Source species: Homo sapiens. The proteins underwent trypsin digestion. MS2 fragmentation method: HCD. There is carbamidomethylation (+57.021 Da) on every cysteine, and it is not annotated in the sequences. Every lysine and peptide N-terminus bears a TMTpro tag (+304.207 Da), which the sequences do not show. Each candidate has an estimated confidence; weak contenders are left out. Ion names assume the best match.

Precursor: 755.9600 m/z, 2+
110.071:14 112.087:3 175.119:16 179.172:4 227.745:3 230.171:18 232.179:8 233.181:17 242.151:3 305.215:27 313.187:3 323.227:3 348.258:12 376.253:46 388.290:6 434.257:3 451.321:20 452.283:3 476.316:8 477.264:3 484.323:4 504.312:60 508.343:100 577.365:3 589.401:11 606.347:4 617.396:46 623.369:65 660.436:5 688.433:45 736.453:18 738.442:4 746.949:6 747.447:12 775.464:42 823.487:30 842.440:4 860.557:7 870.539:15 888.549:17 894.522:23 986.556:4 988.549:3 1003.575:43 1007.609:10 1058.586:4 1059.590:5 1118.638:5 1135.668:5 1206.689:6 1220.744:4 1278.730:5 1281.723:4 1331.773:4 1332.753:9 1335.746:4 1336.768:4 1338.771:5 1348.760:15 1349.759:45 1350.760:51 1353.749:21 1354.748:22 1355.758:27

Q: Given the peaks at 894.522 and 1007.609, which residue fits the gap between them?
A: The residue matching the gap of 113.087 is leucine or isoleucine (L/I), residue mass 113.084.

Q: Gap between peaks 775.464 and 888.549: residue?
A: Peak-to-peak difference 113.085; matches leucine or isoleucine (L/I), residue mass 113.084.

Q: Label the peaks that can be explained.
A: y1 451.321; y2 508.343; y3 623.369; y4 736.453; y5 823.487; y6 894.522; y7 1007.609; y8 1135.668; b1 376.253; b2 504.312; b3 617.396; b4 688.433; b5 775.464; b6 888.549; b7 1003.575; y3-NH3 606.347; y8-NH3 1118.638; b6-H2O 870.539; b7-NH3 986.556; a1 348.258; a2 476.316; a3 589.401; a4 660.436; a6 860.557; parent-H2O 2+ 746.949; parent-NH3 2+ 747.447; internal QL 242.151; internal QLA 313.187; tag ion 305.215

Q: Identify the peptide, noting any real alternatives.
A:
1. AQLASLN[+0.9840]GK: 99%

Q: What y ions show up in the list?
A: y1, y2, y3, y4, y5, y6, y7 and y8.

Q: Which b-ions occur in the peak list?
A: b1, b2, b3, b4, b5, b6 and b7.